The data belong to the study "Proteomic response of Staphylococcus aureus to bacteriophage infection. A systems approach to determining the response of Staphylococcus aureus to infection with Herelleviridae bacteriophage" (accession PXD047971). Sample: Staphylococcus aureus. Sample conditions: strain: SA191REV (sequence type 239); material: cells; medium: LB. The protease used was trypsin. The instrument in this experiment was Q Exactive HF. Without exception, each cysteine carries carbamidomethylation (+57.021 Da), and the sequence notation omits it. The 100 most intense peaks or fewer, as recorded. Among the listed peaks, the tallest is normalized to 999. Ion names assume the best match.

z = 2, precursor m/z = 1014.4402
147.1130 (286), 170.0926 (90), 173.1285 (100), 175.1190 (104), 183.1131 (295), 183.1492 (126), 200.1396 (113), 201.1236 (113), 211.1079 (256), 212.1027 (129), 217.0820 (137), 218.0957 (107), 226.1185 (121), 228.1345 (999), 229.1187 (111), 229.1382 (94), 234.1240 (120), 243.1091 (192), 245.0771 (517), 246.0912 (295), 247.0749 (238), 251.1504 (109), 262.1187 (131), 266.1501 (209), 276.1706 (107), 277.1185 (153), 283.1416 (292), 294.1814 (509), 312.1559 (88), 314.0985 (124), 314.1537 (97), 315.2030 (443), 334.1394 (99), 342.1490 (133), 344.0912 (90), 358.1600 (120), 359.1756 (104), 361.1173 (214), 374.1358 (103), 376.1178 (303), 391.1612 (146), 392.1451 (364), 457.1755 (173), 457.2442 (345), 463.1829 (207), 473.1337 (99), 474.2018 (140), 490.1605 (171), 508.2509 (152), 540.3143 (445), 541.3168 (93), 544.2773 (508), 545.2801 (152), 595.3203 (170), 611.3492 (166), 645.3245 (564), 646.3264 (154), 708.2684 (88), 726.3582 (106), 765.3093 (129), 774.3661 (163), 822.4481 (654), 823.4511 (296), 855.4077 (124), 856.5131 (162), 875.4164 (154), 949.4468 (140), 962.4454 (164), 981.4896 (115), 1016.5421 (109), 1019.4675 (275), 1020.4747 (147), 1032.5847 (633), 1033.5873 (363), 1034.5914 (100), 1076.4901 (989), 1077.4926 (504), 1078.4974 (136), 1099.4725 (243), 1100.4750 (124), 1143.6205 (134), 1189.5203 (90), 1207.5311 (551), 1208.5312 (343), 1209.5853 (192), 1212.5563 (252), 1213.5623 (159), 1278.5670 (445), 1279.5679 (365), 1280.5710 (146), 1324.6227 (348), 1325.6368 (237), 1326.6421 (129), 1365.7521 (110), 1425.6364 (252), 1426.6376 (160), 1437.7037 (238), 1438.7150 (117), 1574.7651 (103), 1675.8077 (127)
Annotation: y1 = 147.1130; y2 = 294.1814; y3 = 457.2442; y4 = 544.2773; y5 = 645.3245; y6 = 774.3661; y7 = 875.4164; y8 = 962.4454; y9 = 1019.4675; y10 = 1076.4901; y11 = 1207.5311; y12 = 1278.5670; y13 = 1425.6364; b2 = 228.1345; b3 = 359.1756; b4 = 474.2018; y2-H2O = 276.1706; y11-H2O = 1189.5203; b2-NH3 = 211.1079; b3-NH3 = 342.1490; b4-NH3 = 457.1755; a2 = 200.1396; MGG internal = 246.0912; NMD internal = 361.1173; DEF-H2O internal = 374.1358; MDE internal = 376.1178; DEF internal = 392.1451; DEFA internal = 463.1829; NMDE internal = 490.1605; b2 13C = 229.1382; y4 13C = 545.2801; y5 13C = 646.3264; y9 13C = 1020.4747; y10 13C = 1077.4926; y10 13C2 = 1078.4974; y11 13C = 1208.5312; y12 13C = 1279.5679; y12 13C2 = 1280.5710; y13 13C = 1426.6376
Best candidate: LNMDEFAMGGSTETSYFK
Assignment confidence: 99%
Close rivals: nothing close
Calculated mass: 2026.8652 Da | Matched intensity: 50% | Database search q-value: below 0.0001 | Source protein: Glutamyl-tRNA(Gln) amidotransferase subunit A (gatA, P63488) | Residues: 122-139 | Organism: Staphylococcus aureus | Order not shown by the fragments: L1-N2